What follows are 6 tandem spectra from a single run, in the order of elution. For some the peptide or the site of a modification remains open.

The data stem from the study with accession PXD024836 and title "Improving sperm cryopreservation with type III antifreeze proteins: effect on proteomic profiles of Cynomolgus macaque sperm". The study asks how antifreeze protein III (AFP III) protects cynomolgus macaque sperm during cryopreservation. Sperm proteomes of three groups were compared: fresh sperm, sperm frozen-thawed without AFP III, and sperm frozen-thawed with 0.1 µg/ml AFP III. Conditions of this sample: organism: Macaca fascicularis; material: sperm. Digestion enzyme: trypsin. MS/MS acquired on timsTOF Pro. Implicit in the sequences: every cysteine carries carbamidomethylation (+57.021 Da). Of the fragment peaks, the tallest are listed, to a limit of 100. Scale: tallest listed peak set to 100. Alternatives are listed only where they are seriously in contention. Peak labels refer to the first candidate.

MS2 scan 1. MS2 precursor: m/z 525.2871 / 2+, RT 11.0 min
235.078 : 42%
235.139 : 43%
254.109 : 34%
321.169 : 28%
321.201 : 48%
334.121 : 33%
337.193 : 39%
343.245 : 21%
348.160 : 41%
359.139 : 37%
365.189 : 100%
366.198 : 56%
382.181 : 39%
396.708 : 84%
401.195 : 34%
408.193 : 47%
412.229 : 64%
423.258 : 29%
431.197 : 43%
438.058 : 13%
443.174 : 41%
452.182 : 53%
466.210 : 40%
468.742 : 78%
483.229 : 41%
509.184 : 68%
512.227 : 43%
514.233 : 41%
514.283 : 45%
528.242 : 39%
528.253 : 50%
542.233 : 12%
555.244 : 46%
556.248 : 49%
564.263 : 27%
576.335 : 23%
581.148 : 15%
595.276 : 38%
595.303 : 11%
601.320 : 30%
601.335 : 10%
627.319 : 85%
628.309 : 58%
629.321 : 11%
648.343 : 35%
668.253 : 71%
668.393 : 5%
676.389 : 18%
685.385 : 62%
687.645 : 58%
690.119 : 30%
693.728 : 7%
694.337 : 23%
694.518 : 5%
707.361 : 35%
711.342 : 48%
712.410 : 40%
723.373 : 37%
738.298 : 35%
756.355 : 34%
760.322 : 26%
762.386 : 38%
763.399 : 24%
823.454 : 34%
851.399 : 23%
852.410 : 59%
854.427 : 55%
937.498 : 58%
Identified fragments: nothing assigned
Interpretation: none found

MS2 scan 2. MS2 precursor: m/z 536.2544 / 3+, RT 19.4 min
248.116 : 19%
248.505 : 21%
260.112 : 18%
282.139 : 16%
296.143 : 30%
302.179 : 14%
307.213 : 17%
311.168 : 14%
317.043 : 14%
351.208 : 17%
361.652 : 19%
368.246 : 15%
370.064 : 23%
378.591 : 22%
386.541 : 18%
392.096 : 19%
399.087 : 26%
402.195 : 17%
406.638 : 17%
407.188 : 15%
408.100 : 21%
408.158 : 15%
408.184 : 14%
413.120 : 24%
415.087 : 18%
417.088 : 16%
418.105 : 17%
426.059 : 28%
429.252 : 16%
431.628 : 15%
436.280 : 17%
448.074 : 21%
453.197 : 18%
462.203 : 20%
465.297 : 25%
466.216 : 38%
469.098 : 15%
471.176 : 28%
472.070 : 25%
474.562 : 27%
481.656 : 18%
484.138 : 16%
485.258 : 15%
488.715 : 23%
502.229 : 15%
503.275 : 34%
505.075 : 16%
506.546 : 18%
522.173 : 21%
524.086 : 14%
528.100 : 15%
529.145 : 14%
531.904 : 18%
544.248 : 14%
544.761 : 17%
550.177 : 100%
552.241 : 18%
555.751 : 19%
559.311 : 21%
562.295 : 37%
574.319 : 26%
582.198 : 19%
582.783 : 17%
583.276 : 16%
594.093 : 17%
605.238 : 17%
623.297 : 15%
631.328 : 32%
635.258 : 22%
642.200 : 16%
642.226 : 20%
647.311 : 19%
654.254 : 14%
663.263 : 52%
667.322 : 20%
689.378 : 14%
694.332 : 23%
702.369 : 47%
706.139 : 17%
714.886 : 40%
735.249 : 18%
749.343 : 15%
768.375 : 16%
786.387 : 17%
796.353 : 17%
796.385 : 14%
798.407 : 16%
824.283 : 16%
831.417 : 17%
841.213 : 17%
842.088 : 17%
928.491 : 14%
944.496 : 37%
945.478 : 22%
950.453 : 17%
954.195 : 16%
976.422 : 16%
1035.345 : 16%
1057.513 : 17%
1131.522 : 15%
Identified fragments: nothing assigned
Interpretation: no confident match

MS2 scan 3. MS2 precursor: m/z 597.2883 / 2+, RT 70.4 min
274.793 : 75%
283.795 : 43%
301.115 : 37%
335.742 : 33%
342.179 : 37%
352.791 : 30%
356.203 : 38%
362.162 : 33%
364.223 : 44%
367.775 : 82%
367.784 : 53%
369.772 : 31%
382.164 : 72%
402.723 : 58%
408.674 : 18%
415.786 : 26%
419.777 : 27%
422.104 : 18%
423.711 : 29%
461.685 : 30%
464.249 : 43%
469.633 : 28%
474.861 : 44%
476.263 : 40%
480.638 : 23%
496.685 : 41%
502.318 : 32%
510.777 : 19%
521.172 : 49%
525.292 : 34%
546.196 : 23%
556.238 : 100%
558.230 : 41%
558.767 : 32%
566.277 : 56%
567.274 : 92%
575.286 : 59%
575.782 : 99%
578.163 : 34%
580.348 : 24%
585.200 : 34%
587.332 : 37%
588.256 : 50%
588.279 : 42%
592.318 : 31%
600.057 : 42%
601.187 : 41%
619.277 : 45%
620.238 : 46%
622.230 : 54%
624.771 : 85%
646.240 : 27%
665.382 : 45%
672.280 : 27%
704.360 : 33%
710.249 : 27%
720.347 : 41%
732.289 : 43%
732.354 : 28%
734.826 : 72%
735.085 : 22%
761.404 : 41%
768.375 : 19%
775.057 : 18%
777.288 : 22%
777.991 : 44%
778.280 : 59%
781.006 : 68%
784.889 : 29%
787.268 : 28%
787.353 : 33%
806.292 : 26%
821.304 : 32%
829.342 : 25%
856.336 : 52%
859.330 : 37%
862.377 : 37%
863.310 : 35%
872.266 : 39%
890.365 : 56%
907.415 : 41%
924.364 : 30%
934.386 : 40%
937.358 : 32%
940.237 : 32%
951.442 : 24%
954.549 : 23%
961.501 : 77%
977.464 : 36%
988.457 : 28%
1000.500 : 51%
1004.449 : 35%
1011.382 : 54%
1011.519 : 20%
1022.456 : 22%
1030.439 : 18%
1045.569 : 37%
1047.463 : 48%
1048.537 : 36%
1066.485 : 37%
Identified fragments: nothing assigned
Interpretation: no reliable match

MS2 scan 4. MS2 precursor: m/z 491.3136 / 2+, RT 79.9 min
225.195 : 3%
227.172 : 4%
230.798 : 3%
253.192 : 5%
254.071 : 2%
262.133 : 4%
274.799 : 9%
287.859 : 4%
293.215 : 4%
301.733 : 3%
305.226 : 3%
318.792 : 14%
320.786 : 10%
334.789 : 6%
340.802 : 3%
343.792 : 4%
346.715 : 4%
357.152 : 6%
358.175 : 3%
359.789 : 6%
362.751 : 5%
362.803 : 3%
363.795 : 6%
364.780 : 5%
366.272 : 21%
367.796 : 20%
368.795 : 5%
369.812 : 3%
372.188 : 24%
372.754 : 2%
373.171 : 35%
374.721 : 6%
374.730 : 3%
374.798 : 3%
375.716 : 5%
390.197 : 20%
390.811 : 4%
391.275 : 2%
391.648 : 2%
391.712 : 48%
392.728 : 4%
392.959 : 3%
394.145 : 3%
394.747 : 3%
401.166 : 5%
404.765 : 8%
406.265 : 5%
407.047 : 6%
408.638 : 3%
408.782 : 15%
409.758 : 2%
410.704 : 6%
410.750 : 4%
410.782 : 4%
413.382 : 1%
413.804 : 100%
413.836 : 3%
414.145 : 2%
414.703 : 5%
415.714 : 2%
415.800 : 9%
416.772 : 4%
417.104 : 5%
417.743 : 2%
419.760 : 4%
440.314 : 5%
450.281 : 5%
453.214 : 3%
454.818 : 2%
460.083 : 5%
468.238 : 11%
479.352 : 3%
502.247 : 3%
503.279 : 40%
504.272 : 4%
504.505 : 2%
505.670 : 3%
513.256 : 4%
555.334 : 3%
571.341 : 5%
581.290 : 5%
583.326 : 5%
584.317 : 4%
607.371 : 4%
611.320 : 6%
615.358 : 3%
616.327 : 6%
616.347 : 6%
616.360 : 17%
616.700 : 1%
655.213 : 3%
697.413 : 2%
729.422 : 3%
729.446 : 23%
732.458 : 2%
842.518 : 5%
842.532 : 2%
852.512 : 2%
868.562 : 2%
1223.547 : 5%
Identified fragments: nothing assigned
Interpretation: unidentified

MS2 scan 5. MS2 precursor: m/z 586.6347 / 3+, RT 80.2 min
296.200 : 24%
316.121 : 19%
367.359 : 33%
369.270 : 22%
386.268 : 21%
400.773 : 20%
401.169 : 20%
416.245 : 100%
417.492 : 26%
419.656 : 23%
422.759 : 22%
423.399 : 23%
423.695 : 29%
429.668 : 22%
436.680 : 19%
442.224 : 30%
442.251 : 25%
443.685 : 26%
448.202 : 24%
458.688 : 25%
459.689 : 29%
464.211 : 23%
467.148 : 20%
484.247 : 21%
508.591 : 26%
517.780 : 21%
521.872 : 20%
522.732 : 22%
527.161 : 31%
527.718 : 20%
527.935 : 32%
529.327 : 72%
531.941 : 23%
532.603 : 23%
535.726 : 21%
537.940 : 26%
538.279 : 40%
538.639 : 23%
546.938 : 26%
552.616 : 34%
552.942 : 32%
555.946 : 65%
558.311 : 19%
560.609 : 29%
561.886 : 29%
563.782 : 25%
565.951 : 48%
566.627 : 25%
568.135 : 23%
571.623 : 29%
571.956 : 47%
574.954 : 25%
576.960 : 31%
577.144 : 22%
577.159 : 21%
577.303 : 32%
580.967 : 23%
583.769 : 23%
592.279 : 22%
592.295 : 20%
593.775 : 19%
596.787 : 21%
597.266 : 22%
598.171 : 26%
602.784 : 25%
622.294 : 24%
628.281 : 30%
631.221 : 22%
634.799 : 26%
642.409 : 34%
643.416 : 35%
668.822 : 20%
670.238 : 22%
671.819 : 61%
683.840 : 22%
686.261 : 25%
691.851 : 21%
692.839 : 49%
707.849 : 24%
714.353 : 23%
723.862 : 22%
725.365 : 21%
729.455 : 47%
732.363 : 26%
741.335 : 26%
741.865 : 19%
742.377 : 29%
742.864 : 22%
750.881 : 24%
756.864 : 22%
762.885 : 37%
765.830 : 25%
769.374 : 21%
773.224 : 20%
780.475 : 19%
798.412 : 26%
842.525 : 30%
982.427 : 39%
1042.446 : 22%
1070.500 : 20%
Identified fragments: nothing assigned
Interpretation: unassigned

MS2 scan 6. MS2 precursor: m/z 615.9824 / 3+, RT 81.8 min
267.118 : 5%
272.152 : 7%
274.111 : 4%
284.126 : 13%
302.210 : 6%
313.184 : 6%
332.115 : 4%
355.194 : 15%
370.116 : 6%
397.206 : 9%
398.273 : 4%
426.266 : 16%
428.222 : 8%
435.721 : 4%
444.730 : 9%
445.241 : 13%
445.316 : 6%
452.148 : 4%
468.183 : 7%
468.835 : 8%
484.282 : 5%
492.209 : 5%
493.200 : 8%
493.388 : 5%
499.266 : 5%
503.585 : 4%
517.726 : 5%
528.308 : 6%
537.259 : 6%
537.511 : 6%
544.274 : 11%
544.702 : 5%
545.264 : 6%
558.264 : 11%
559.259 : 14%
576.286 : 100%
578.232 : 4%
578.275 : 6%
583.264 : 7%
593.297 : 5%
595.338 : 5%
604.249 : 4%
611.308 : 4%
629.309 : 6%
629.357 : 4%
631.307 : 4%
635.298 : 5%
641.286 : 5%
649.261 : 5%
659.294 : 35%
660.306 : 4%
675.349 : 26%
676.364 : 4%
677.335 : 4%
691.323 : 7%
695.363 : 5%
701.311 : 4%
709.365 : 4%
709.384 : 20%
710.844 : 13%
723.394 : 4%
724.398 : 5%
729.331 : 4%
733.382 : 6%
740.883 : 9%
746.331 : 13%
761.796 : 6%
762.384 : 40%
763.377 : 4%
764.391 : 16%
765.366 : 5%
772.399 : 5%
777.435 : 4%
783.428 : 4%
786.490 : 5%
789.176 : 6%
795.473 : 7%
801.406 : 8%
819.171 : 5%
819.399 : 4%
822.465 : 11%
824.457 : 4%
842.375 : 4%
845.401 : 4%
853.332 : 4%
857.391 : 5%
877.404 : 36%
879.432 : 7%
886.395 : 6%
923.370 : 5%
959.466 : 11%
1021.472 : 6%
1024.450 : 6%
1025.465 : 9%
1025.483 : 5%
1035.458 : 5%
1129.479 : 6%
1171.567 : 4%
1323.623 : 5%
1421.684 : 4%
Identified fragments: 611.31 [y5+], 845.40 [y7+ +AY], 709.37 [y12++], 576.29 [b5+], 675.35 [b6+ +V], 593.30 [y5-H2O+], 764.39 [y13-H2O++], 284.13 [b3-NH3+], 558.26 [b5-H2O+], 559.26 [b5-NH3+]
Interpretation: VNSQFVVNLAYAYETK
Reliability: very low